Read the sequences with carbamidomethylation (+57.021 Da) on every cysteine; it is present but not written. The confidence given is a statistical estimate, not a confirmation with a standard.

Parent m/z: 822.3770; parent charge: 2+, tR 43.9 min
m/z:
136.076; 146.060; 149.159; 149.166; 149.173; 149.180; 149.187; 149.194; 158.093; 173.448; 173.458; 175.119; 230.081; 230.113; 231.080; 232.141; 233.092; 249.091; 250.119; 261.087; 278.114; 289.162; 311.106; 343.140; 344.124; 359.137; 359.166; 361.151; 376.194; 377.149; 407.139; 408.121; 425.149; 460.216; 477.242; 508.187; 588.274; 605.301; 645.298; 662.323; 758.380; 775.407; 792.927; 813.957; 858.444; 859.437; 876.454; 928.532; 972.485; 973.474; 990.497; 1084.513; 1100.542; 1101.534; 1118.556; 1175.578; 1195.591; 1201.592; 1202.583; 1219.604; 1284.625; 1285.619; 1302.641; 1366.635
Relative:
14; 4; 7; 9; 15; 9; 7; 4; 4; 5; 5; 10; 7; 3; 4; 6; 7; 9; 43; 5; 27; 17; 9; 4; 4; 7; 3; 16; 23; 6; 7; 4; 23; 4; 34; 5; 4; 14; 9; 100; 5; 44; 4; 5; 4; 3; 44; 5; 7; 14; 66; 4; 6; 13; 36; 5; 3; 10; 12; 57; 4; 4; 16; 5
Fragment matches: y(1) at 175.12; y(2) at 232.14; y(3) at 289.16; y(4) at 376.19; y(5) at 477.24; y(6) at 605.30; y(7) at 662.32; y(8) at 775.41; y(9) at 876.45; y(10) at 990.50; y(11) at 1118.56; y(12) at 1219.60; y(13) at 1366.64; b(2) at 278.11; b(3) at 425.15; y(1)-NH3 at 158.09; y(4)-NH3 at 359.17; y(5)-NH3 at 460.22; y(6)-NH3 at 588.27; y(7)-NH3 at 645.30; y(8)-NH3 at 758.38; y(9)-H2O at 858.44; y(10)-H2O at 972.49; y(10)-NH3 at 973.47; y(11)-H2O at 1100.54; y(11)-NH3 at 1101.53; y(12)-H2O at 1201.59; y(12)-NH3 at 1202.58; y(13)-CH4SO at 1302.64; b(2)-NH3 at 261.09; b(3)-CH4SO at 361.15; b(3)-H2O at 407.14; b(3)-NH3 at 408.12; b(4)-H2O at 508.19; a(2) at 250.12; int. TQ at 230.11; int. M(ox)T-H2O at 231.08; int. M(ox)T at 249.09; int. YM(ox) at 311.11; int. M(ox)TQ-H2O at 359.14; int. M(ox)TQ at 377.15; imm. Y at 136.08
Peptide: NYM(ox)TQNTLGQTSGGR, probability 99%
Mods: oxidation on M3
Share of listed intensity explained: 86%
Organism: Fusobacterium nucleatum
Residues whose order the peaks leave open: N1-Y2

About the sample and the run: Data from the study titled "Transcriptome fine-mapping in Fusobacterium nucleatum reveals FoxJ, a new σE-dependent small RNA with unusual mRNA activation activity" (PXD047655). The sample is from Fusobacterium nucleatum subsp. nucleatum ATCC 23726. Sample details: strain: ATCC 23726; material: cells; genome: NZ_CP028109.1. Protein cleavage by trypsin. The instrument was Orbitrap Fusion, and the fragmentation method was HCD.